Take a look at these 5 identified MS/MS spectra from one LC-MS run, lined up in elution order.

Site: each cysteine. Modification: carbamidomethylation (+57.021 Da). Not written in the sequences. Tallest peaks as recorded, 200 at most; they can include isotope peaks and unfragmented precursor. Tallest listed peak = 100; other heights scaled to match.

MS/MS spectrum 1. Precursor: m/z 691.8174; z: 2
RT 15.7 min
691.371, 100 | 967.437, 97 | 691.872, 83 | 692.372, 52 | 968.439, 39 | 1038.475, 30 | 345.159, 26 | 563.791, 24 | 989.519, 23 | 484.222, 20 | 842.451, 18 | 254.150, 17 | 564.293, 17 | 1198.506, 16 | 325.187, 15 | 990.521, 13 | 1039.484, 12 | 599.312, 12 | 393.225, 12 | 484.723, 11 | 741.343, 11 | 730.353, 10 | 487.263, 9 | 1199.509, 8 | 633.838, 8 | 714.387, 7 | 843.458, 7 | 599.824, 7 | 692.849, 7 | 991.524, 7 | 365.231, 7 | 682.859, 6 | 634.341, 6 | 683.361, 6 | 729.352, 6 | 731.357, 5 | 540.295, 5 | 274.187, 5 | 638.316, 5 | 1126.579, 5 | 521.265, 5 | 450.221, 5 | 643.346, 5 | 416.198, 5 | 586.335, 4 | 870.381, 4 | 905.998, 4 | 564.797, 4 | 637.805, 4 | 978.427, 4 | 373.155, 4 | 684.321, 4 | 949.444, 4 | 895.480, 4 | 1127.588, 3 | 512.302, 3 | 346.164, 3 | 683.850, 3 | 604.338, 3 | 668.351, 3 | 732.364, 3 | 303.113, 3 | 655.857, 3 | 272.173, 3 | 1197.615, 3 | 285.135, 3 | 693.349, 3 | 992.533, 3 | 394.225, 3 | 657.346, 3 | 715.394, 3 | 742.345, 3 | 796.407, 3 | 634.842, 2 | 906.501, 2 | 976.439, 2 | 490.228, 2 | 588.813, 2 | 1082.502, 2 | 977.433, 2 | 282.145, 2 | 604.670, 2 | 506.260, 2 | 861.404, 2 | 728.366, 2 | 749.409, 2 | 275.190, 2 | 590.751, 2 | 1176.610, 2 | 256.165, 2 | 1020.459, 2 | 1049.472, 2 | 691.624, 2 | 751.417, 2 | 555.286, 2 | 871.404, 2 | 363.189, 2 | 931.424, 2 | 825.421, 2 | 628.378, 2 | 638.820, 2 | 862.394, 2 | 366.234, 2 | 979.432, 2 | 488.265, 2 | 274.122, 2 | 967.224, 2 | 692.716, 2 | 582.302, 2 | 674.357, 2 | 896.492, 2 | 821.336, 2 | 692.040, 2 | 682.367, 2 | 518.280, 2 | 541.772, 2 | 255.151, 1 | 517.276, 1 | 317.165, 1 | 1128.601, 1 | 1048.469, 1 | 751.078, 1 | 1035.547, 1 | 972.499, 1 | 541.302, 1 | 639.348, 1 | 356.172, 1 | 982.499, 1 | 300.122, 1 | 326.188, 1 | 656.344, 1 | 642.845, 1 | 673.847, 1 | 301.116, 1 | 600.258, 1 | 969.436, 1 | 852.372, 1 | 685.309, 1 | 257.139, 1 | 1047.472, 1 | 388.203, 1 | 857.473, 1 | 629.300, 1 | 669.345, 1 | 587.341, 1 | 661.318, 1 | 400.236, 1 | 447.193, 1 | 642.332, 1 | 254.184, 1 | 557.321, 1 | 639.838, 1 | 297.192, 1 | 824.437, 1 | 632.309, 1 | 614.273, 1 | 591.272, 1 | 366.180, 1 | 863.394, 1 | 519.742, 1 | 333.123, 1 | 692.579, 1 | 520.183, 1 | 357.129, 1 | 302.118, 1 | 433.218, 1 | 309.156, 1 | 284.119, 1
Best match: ALCAPEGYASSEK
Est. probability: 0.99
Peak annotations: 274.122: internal LC; 317.165: a3; 345.159: b3; 346.164: b3 iso1; 363.189: y3; 388.203: a4; 416.198: b4; 450.221: y4; 484.222: y9²⁺; 484.723: y9²⁺ iso1; 519.742: y10²⁺; 590.751: y11-H2O²⁺; 684.321: y6; 741.343: y7; 742.345: y7 iso1; 852.372: y8-H2O; 870.381: y8; 967.437: y9; 968.439: y9 iso1; 969.436: y9 iso2; 1020.459: b10; 1038.475: y10; 1039.484: y10 iso1; 1198.506: y11; 1199.509: y11 iso1

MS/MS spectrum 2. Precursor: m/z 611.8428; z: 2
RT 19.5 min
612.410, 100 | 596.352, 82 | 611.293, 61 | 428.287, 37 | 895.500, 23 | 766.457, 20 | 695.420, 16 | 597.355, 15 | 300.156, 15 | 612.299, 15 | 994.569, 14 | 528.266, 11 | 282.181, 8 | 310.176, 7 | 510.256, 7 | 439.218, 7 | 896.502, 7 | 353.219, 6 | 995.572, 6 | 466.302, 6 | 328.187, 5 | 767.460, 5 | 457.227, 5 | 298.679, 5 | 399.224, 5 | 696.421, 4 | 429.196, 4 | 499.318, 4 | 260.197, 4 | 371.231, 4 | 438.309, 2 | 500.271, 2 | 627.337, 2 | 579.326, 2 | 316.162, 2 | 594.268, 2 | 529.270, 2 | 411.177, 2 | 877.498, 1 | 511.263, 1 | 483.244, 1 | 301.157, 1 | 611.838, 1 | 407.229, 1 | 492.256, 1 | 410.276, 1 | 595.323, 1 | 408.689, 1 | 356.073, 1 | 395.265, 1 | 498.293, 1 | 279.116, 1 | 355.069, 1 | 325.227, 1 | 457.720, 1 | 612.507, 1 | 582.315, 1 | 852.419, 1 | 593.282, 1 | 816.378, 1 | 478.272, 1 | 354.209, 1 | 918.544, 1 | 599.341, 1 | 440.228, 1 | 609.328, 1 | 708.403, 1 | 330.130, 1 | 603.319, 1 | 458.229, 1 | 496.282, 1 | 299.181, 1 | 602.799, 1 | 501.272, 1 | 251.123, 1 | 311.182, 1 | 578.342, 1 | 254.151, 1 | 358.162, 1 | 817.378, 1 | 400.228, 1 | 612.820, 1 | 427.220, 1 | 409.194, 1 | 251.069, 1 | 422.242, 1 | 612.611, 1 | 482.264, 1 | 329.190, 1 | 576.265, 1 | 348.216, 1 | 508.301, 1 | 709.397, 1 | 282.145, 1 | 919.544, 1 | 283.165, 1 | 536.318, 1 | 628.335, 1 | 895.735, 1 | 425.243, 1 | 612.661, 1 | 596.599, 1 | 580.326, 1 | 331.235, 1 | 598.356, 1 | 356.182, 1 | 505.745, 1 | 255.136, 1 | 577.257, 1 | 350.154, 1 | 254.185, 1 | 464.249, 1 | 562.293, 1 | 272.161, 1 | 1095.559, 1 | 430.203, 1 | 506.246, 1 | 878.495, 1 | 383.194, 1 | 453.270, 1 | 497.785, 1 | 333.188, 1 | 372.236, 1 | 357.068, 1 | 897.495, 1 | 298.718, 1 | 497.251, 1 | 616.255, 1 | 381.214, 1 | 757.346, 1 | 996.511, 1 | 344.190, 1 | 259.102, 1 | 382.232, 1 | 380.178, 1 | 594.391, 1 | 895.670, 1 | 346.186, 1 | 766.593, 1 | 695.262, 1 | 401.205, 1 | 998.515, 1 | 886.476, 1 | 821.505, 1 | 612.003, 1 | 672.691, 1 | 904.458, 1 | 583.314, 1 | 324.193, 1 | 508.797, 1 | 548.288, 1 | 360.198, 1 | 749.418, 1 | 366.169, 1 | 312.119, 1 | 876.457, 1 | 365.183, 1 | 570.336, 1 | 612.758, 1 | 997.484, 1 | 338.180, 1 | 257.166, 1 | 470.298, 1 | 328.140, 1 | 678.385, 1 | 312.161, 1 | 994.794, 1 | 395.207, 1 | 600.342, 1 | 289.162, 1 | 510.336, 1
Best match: EVVEAVPAGPVR
Est. probability: 0.90
Peak annotations: 254.151: internal GPV; 282.145: internal VEA-H2O; 298.679: y6²⁺; 299.181: y6²⁺ iso1; 300.156: internal VEA; 301.157: internal VEA iso1; 310.176: b3-H2O; 311.182: b3-H2O iso1; 328.187: b3; 329.190: b3 iso1; 348.216: y7²⁺; 399.224: internal VVEA; 400.228: internal VVEA iso1; 422.242: internal PAGPV; 439.218: b4-H2O; 457.227: b4; 458.229: b4 iso1; 497.785: y10²⁺; 500.271: a5; 501.272: a5 iso1; 510.256: b5-H2O; 511.263: b5-H2O iso1; 528.266: b5; 529.270: b5 iso1; 579.326: y6-NH3; 580.326: y6-NH3 iso1; 596.352: y6; 597.355: y6 iso1; 598.356: y6 iso2; 599.341: a6; 600.342: a6 iso1; 609.328: b6-H2O; 627.337: b6; 628.335: b6 iso1; 695.420: y7; 696.421: y7 iso1; 766.457: y8; 767.460: y8 iso1; 877.498: y9-H2O; 878.495: y9-H2O iso1; 895.500: y9; 896.502: y9 iso1; 994.569: y10; 995.572: y10 iso1

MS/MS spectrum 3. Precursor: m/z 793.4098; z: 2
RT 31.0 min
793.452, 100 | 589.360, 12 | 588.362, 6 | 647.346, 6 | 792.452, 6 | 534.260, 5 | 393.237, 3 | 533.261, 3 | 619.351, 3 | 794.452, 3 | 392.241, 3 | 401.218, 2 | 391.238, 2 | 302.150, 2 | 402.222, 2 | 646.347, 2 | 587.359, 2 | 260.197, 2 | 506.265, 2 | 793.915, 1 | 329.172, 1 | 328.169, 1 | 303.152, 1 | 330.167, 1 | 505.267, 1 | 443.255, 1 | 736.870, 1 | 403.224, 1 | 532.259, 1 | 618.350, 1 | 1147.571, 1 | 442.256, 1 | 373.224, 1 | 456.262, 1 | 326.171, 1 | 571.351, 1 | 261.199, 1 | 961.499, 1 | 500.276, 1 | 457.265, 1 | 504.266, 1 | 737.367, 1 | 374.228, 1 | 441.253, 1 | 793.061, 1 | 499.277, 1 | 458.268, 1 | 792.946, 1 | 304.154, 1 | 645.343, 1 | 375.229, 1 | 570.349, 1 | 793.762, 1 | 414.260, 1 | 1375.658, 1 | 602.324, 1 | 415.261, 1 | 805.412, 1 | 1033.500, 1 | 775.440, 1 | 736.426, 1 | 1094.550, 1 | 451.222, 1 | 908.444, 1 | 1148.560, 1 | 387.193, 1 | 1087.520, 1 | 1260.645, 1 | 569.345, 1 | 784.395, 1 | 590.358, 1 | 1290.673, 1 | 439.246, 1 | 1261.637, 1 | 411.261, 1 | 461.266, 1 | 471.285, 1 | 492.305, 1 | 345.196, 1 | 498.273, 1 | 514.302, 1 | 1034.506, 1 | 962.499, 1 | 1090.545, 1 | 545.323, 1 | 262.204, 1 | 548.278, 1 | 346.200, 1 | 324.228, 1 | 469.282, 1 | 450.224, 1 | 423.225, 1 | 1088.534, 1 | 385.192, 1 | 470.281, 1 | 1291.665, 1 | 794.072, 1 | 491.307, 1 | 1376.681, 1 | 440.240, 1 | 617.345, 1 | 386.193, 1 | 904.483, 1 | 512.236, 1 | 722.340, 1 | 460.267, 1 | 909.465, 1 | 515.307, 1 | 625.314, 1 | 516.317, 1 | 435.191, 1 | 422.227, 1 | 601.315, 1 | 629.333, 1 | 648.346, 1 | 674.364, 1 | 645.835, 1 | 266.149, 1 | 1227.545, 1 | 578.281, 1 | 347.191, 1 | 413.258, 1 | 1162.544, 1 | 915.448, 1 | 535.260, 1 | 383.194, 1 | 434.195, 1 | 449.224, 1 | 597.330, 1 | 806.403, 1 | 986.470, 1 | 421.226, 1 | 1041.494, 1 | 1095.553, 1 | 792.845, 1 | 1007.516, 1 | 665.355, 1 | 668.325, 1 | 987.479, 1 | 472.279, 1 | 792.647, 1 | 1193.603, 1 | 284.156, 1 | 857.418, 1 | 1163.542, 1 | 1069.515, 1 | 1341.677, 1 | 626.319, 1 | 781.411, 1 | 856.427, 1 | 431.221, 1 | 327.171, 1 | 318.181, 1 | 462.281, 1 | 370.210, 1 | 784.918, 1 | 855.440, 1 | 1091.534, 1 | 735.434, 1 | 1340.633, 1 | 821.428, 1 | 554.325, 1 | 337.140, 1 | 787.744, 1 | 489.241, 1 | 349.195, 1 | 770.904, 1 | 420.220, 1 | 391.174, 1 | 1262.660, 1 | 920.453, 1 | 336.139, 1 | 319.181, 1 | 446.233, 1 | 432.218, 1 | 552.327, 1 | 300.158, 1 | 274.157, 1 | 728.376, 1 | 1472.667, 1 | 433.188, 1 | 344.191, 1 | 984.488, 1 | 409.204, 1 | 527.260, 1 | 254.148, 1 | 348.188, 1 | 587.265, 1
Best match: LPDLGEGVMEGELVK
Est. probability: 0.90
Peak annotations: 326.171: b3; 327.171: b3 iso1; 411.261: a4; 439.246: b4; 471.285: y4-NH3; 545.323: y5; 625.314: b6; 626.319: b6 iso1; 674.364: y6; 736.870: y14²⁺; 737.367: y14²⁺ iso1; 781.411: b8; 784.395: parent-H2O²⁺; 805.412: y7; 904.483: y8; 961.499: y9; 962.499: y9 iso1; 1041.494: b10; 1090.545: y10; 1147.571: y11; 1227.545: b12; 1260.645: y12; 1340.633: b13; 1375.658: y13

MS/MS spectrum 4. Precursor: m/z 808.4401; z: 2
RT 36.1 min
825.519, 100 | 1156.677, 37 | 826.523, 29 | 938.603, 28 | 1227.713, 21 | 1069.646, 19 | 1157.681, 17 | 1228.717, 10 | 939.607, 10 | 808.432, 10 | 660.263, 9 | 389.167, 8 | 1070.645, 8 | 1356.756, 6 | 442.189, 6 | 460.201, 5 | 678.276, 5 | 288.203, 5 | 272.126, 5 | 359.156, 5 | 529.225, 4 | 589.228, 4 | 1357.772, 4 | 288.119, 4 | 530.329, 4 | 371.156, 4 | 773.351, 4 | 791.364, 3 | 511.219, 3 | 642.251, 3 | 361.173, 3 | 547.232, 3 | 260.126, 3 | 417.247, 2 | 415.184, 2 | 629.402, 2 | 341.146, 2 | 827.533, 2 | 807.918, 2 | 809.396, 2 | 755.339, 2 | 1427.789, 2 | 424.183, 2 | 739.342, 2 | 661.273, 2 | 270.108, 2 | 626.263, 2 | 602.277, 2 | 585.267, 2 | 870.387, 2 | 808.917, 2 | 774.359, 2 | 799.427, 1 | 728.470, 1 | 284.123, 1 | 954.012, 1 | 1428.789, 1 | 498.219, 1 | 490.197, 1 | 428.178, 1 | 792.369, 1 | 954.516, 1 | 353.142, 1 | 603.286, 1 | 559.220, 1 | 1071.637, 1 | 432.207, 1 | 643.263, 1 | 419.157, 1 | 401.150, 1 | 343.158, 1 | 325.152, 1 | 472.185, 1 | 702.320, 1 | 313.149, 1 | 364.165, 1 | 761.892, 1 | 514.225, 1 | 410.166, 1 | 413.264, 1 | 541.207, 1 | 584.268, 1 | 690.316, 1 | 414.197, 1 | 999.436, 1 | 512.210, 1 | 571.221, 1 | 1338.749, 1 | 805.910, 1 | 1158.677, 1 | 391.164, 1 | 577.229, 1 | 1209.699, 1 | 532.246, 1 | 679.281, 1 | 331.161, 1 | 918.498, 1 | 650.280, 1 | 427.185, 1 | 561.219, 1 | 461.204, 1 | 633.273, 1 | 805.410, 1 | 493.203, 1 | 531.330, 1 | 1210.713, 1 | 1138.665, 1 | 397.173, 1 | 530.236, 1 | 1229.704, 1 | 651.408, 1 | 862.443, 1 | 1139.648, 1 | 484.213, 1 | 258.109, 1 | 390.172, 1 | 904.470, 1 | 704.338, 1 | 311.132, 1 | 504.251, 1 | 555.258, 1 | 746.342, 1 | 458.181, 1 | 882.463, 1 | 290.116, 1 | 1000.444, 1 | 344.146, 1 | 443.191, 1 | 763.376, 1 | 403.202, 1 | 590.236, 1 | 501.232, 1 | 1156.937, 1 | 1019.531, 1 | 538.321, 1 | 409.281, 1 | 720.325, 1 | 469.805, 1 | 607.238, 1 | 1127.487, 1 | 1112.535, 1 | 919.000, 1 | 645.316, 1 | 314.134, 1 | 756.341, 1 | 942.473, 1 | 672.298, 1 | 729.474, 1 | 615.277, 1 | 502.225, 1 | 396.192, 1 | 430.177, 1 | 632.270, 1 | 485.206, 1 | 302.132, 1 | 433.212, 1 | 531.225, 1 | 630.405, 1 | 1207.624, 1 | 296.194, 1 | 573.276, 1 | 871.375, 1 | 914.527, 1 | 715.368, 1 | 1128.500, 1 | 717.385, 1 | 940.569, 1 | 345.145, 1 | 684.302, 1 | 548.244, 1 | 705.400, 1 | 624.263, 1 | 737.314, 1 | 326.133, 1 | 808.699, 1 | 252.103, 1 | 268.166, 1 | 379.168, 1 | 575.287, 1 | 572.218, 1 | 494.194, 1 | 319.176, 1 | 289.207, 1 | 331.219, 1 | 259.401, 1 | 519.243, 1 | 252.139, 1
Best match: TSAEASMIPVVLEIR
Est. probability: 0.99
Peak annotations: 260.126: b3; 270.108: internal SAE-H2O; 272.126: internal AEA; 288.119: internal SAE; 288.203: y2; 289.207: y2 iso1; 290.116: internal ASM; 359.156: internal SAEA; 361.173: a4; 371.156: b4-H2O; 389.167: b4; 390.172: b4 iso1; 403.202: internal ASMI; 409.281: internal IPVV; 413.264: y7²⁺; 417.247: y3; 419.157: internal EASM; 432.207: a5; 433.212: a5 iso1; 442.189: b5-H2O; 443.191: b5-H2O iso1; 460.201: b5; 461.204: b5 iso1; 469.805: y8²⁺; 519.243: a6; 529.225: b6-H2O; 530.329: y4; 531.330: y4 iso1; 538.321: internal PVVLE; 547.232: b6; 629.402: y5; 630.405: y5 iso1; 650.280: a7; 651.408: internal PVVLEI; 660.263: b7-H2O; 678.276: b7; 679.281: b7 iso1; 705.400: y13-H2O²⁺; 728.470: y6; 729.474: y6 iso1; 773.351: b8-H2O; 774.359: b8-H2O iso1; 791.364: b8; 792.369: b8 iso1; 799.427: parent-H2O²⁺; 825.519: y7; 826.523: y7 iso1; 827.533: y7 iso2; 938.603: y8; 939.607: y8 iso1; 1069.646: y9; 1070.645: y9 iso1; 1138.665: y10-H2O; 1139.648: y10-NH3; 1156.677: y10; 1157.681: y10 iso1; 1158.677: y10 iso2; 1209.699: y11-H2O; 1210.713: y11-H2O iso1; 1227.713: y11; 1228.717: y11 iso1; 1338.749: y12-H2O; 1356.756: y12; 1427.789: y13; 1428.789: y13 iso1
Likely also present: SFSGSMIGGIQETQEMLDFCGK (3+, m/z 808.03): 364.165: y3; 626.263: y5; 739.342: y6; 870.387: y7; 1127.487: y9

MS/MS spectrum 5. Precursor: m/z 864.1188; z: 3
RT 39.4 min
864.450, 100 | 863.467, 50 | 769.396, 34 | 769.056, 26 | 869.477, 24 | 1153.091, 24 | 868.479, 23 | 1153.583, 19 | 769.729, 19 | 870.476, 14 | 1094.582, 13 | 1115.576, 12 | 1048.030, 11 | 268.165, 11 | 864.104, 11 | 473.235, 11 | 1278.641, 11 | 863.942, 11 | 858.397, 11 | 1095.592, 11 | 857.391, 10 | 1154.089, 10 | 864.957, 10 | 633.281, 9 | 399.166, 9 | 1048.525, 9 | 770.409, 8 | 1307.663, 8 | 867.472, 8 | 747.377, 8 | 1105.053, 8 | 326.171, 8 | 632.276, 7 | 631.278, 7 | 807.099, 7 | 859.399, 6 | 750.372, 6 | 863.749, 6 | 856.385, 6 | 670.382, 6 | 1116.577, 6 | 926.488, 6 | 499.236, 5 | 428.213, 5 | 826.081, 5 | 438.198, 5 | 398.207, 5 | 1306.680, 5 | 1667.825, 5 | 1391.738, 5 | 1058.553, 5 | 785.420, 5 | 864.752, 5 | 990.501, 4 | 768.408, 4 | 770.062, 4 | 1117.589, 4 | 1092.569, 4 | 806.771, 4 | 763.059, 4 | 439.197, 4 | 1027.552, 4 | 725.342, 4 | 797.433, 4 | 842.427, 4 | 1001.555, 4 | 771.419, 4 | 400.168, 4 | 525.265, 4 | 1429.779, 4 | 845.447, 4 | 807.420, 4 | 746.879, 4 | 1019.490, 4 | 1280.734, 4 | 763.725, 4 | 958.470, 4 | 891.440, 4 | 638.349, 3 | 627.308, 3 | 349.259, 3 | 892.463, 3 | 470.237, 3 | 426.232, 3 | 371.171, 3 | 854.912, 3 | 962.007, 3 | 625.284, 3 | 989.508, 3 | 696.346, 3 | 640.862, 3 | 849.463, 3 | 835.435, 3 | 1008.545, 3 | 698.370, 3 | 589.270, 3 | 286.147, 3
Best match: ATLPLDGAALFELYGTATHESLATK
Est. probability: 0.90
Peak annotations: 268.165: b3-H2O; 326.171: internal PLD; 439.197: internal ATHE; 768.408: y7-NH3; 785.420: y7; 926.488: y17²⁺; 962.007: y18²⁺; 990.501: y19²⁺; 1048.030: y20²⁺; 1048.525: y20²⁺ iso1; 1058.553: y10; 1115.576: y11; 1116.577: y11 iso1; 1117.589: y11 iso2; 1153.091: y22²⁺; 1153.583: y22²⁺ iso1; 1154.089: y22²⁺ iso2; 1278.641: y12; 1391.738: y13; 1667.825: y15

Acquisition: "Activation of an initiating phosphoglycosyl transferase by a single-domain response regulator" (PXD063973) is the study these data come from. The sample material stems from Myxococcus xanthus DK 1622. Sample details: strain: DK1622 background; material: cells. The sample was digested using trypsin. Instrument: Orbitrap Exploris 480 (fragmentation by HCD).